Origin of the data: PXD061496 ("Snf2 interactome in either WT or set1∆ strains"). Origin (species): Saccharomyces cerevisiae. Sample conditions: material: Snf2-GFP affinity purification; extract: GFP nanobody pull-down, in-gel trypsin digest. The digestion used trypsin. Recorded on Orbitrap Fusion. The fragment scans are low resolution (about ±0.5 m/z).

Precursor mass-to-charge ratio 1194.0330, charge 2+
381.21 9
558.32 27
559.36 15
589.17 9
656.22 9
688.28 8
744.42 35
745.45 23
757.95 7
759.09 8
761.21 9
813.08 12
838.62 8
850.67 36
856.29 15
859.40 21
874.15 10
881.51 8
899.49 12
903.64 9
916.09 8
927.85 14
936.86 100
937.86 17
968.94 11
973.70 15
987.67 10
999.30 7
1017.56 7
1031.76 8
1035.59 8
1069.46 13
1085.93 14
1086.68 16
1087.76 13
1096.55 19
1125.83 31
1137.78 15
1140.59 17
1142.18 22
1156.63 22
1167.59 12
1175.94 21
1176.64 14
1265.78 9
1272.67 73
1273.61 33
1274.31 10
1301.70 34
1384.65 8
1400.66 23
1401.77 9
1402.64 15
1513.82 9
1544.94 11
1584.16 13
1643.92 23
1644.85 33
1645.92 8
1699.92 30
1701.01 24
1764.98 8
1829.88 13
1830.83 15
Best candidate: SEAIDGN(+0.98)GEIKGENIDADNDGPR
Chance of being right: 98%
Modifications: deamidation on N7; Monoisotopic mass: 2386.0521 Da; Mass error: -0.3 ppm; Intensity explained: 51%; Protein match: Transcription regulatory protein SNF2 (SNF2, P22082); Precursor neutral mass: 2386.051 Da; Residues the ladder does not order: S1-D5, G6-N7, G12-E13, N14-I15, A17-D18, N19-R23
Assigned peaks:
y5: 558.32
y7: 744.42
y8: 859.40
y10: 1086.68
y12: 1272.67
y13: 1400.66
y14: 1513.82
y16: 1699.92
y16^2: 850.67
y18^2: 936.86
b7: 688.28
b8: 745.45
b10: 987.67
b13: 1301.70
b16: 1643.92
b18: 1829.88
y10+i: 1087.76
y12+i: 1273.61
y13+i: 1401.77
y16+i: 1701.01
b18+i: 1830.83